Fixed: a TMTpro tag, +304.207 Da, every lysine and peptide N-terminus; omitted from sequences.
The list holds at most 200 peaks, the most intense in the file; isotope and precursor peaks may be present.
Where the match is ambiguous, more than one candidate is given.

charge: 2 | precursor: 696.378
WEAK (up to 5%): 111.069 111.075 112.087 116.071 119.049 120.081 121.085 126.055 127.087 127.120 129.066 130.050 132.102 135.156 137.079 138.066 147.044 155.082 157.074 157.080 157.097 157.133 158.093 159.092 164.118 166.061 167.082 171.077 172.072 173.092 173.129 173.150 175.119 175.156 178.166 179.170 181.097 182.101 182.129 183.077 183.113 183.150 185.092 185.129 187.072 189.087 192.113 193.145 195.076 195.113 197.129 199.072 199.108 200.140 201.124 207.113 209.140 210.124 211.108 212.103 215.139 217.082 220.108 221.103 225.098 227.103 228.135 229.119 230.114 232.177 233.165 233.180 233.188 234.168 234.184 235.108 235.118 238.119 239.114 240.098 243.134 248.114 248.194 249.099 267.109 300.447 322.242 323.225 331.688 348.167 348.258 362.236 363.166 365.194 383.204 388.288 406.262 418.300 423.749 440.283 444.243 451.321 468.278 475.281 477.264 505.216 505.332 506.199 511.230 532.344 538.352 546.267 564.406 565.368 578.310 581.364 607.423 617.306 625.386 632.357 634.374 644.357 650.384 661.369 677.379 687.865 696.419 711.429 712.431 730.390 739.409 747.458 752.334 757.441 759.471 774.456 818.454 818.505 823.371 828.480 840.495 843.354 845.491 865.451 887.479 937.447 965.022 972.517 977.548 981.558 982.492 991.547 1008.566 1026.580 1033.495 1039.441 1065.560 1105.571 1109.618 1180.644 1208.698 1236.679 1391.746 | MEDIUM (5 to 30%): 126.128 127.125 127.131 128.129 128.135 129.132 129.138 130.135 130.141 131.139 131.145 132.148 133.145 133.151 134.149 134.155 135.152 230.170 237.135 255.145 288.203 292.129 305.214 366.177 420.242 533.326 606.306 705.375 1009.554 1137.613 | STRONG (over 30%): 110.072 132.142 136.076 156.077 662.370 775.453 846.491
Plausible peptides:
* DLELAYQVH | very high
Formula: C57[13C]7H99N13[15N]2O19
Calculated monoisotopic mass: 1390.7417 Da
Share of listed intensity explained: 85%
Bond coverage: 8 of 8
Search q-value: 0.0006
Precursor neutral mass: 1390.741 Da
Cleavage: one end was not made by the enzyme
Order not shown by the fragments: none
Assignments:
ion	m/z
y1	156.077
b5	846.491
imm. H	110.072
b3	662.370
b4	775.453
imm. Y	136.076
reporter	132.142
reporter	132.148
reporter	128.135
reporter	130.141
reporter	127.131
reporter	134.155
reporter	126.128
reporter	129.132
reporter	128.129
reporter	133.151
reporter	131.139
reporter	130.135
reporter	131.145
reporter	129.138
reporter	127.125
reporter	134.149
reporter	133.145
reporter	135.152
y2	255.145
b6	1009.554
b1	420.242
b2	533.326
b7	1137.613
YQ internal	292.129
y3-NH3	366.177
y2-H2O	237.135
whole tag	305.214
a4	747.458
a3	634.374
a6	981.558
AY-CO internal	207.113
y1 iso1	157.080
y4	546.267
AY internal	235.108
y3-H2O	365.194
AYQ internal	363.166
a7	1109.618
QV-CO internal	200.140
imm. Y iso1	137.079
imm. H iso1	111.075
a2	505.332
y3	383.204
LE internal	243.134
precursor	1391.746
b5-H2O	828.480
QV internal	228.135
b4-H2O	757.441
y6	730.390
y5	617.306
LA internal	185.129
b3-H2O	644.357
LE-CO internal	215.139
reporter	135.156
y1-H2O	138.066
b6-H2O	991.547
precursor-NH3++	687.865
LA-CO internal	157.133
y8	972.517
reporter	127.120
b8	1236.679

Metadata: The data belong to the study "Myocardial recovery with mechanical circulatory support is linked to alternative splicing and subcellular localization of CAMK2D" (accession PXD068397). Taxonomy: Homo sapiens. Digestion enzyme: trypsin. The mass spectrometer used for acquisition was Q Exactive HF-X. Processing: isotope clusters collapsed and converted to charge 1; other peaks left as measured.